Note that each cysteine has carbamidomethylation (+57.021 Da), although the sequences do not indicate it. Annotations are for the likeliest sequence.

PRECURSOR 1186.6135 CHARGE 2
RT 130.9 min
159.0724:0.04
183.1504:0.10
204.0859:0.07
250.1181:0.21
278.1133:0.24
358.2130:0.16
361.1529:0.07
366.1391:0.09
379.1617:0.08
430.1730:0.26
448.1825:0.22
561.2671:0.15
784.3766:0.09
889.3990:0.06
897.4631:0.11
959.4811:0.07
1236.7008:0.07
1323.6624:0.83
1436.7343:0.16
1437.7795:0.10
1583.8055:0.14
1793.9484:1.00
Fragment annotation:
| m/z | ion |
|---|---|
| 784.3766 | y7 |
| 897.4631 | y8 +I |
| 1323.6624 | y12 |
| 1436.7343 | y13 +L |
| 1583.8055 | y14 +F |
| 1793.9484 | y16 +PI |
| 278.1133 | b2 +NY |
| 379.1617 | b3 +T |
| 361.1529 | b3-H2O |
| 448.1825 | b4-H2O |
| 561.2671 | b5-H2O |
| 250.1181 | a2 |
| 358.2130 | internal PIF |
Candidates:
#1 NYTSIPIFLPEVTIGAHQTDR (90%)
Share of listed intensity explained: 80% | Backbone bonds with an ion: 8 of 20 | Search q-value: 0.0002 | Species: Homo sapiens | Observed mass: 2371.212 Da

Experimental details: Sample from Homo sapiens. Sample details: material: retinal pigment epithelium, organelle-enriched fraction; clinical group: early AMD (Minnesota Grading System stage 2). Proteolysis: trypsin. MS used: Orbitrap Fusion Lumos.